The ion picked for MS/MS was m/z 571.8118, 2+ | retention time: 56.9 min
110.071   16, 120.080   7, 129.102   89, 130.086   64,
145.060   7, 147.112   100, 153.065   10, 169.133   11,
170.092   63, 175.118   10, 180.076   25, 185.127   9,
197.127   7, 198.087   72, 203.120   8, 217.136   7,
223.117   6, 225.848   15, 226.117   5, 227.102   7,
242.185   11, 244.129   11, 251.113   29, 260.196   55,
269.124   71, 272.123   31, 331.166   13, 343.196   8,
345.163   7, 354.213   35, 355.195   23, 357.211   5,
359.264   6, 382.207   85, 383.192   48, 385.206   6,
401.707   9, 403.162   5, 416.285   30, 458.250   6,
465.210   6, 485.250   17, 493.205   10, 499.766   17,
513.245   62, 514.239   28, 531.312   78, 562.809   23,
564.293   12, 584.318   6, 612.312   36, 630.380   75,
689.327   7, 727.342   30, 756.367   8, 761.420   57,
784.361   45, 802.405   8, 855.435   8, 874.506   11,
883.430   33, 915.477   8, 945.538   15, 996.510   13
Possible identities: {"[-17.0265]-QSALMVNGVLK": "firm, 99%"}
Modifications: cyclisation to pyroglutamate on the N-terminus
Theoretical neutral mass: 1141.6165 Da
Error: -6.5 ppm
Backbone bonds with an ion: 5 of 10
Order not shown by the fragments: Q1-L4, M5-N7
Annotation:
129.102  y1-18
130.086  y1-17
147.112  y1
242.185  y2-18
260.196  y2
355.195  a4
359.264  y3
383.192  b4
416.285  y4
562.809  prec-18^2
727.342  b7
756.367  a8
784.361  b8
855.435  a9
883.430  b9
996.510  b10

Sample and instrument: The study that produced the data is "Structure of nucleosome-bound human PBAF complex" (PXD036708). In terms of species, the sample is from Homo sapiens. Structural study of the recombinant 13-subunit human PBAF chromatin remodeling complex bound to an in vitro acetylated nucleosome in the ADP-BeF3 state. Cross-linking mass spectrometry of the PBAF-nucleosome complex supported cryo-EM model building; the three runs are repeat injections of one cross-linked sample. Conditions of this sample: strain: Expi293F; material: purified recombinant PBAF complex bound to acetylated nucleosome; treatment: DSS cross-linking with ADP-BeF3. Digested with trypsin. Mass spectrometer: Q Exactive. Fragmentation method: HCD.